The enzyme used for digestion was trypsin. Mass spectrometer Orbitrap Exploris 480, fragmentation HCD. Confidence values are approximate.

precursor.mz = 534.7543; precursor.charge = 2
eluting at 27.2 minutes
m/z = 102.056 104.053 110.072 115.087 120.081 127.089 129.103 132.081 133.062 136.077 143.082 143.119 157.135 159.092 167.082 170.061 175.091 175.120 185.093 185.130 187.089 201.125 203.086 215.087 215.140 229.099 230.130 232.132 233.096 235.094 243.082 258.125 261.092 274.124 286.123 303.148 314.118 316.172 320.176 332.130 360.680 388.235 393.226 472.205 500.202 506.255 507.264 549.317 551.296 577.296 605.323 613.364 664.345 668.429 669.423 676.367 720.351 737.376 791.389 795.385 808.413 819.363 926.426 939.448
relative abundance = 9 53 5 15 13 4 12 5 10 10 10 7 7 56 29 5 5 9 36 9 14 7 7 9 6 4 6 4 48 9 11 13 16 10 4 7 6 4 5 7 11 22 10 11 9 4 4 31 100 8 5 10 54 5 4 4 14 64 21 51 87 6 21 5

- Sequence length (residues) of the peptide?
  Its length is 10 residues.

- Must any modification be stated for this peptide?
  No reportable modification.

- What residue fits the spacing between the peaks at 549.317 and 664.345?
  The interval measures 115.028 and matches aspartate (D), residue mass 115.027.

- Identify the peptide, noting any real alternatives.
  AAMMDGVFAR
Estimated probability: 99%

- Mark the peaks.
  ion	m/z
M immonium	104.053
a2+	115.087
F immonium	120.081
b2+	143.082
y1+	175.120
b3+	274.124
y3+	393.226
y5+	549.317
y6+	664.345
y7+	795.385
y8+	926.426

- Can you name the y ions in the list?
  y1, y3, y5, y6, y7 and y8.

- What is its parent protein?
  Xaa-Pro aminopeptidase (SAMN02745219_00185, A0A1M6ALP3, Desulfofundulus thermosubterraneus), residues 149 to 158.

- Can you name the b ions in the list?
  b2 and b3.

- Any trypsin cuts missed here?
  None were missed.